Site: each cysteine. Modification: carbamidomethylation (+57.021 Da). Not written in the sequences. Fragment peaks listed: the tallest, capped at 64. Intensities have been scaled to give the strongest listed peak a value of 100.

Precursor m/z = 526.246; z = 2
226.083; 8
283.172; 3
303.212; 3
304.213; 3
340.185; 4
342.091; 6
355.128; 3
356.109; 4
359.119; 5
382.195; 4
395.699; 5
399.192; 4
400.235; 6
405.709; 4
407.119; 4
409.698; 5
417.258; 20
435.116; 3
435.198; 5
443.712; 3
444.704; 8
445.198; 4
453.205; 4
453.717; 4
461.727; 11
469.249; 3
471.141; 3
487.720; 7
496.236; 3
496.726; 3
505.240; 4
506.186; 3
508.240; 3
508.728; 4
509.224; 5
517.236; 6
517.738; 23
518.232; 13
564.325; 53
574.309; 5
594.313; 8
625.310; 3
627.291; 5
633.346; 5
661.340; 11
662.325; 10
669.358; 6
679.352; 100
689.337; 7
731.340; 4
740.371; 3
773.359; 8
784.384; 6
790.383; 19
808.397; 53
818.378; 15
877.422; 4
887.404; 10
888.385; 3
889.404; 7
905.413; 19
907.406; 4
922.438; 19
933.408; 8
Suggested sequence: [Acetyl]-SNEDFNKR, very high, 99%
Mods: acetylation on the N-terminus
Molecular formula: C43H66N14O17
Explained intensity: 61%
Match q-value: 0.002
Protein match: Peptidase M20 dimerisation domain-containing protein (XAT740_LOCUS49855, A0A816C1W4)
Protein positions: 2-9
Measured neutral mass: 1050.477 Da
Order taken from the database: K7-R8
What each peak is:
  226.083 b2-H2O
  303.212 y2
  355.128 b3-H2O
  356.109 b3-NH3
  359.119 NED internal
  395.699 y6-H2O^2+
  400.235 y3-NH3
  417.258 y3
  453.205 y7-NH3^2+
  461.727 y7^2+
  471.141 b4-NH3
  505.240 DFNK internal
  506.186 NEDF internal
  517.236 prec-H2O^2+
  564.325 y4
  661.340 y5-H2O
  662.325 y5-NH3
  679.352 y5
  790.383 y6-H2O
  808.397 y6
  905.413 y7-NH3
  922.438 y7

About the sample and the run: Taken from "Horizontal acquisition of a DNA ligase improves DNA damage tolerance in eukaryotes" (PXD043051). Taxonomy: Adineta vaga. Sample details: material: whole animal soluble protein extract. Digestion: trypsin. Spectra were acquired on timsTOF Pro.